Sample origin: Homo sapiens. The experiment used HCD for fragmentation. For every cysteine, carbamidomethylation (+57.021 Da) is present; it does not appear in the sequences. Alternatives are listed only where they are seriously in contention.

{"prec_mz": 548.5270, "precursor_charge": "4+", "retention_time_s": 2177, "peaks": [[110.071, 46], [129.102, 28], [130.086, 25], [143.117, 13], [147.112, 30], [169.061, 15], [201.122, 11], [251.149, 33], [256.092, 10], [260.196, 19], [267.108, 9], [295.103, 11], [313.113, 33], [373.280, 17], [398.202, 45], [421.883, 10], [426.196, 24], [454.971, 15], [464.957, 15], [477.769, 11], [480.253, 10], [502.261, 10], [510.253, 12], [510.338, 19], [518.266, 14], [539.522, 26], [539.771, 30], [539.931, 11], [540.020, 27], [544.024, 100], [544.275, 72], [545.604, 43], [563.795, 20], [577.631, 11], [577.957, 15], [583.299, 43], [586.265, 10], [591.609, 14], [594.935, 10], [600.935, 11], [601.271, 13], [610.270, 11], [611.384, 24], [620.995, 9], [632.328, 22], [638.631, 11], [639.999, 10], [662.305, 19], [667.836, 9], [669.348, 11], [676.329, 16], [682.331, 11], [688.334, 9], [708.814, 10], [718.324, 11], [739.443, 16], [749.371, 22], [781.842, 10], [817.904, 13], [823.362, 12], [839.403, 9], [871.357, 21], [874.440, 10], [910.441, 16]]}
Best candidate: Q[Deamidated]GSGILHYAHGDSQQTHLLK
Assignment confidence: fairly high
Formula: C95H147N29O31
Theoretical neutral mass: 2190.0818 Da
Precursor mass error: -1.3 ppm
Backbone bonds with an ion: 15 of 19
Protein's organism: Homo sapiens
Peak annotations: 110.07 is imm. H, 129.10 is y1-H2O, 130.09 is y1-NH3, 147.11 is y1, 169.06 is b2-H2O, 251.15 is internal LH, 256.09 is b3-H2O, 260.20 is y2, 313.11 is b4-H2O, 373.28 is y3, 421.88 is y11+++, 426.20 is b5-H2O, 477.77 is y8++, 480.25 is y17++++, 510.34 is y4, 544.02 is p-H2O++++, 544.28 is p-NH3++++, 545.60 is y14+++, 563.80 is y10++, 583.30 is y15+++, 610.27 is b12-H2O++, 611.38 is y5, 621.00 is y16+++, 632.33 is y11++, 640.00 is y17+++, 667.84 is y12++, 682.33 is b19+++, 739.44 is y6, 749.37 is y13++, 781.84 is b15-H2O++, 817.90 is y14++, 839.40 is b8-H2O, 874.44 is y15++, 910.44 is b9-H2O